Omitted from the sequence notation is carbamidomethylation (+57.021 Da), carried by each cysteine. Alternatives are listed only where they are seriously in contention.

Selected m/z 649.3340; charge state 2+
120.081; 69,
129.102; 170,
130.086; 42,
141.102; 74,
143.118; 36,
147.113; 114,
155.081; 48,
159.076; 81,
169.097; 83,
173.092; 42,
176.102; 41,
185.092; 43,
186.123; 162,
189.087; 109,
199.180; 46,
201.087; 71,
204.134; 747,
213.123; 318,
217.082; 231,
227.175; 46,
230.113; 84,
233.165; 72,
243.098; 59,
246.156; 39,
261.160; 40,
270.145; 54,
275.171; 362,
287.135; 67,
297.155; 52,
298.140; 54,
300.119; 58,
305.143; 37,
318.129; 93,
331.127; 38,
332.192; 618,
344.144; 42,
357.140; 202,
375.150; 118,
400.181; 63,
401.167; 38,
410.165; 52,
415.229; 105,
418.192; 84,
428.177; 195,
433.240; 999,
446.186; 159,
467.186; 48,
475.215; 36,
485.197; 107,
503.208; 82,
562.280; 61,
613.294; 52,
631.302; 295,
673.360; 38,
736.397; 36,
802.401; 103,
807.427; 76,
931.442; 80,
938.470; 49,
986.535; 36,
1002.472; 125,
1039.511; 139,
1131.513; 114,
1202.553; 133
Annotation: 213.123 [y2] | 270.145 [y3] | 201.087 [b2] | 173.092 [a2]
What it could be:
1. AELGGISELASGPP (0.60)
2. something else (0.40)

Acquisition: Species sampled: Homo sapiens. Conditions of this sample: material: retinal pigment epithelium, organelle-enriched fraction; clinical group: early AMD (Minnesota Grading System stage 2). Digestion: trypsin. MS/MS acquired on Orbitrap Fusion Lumos.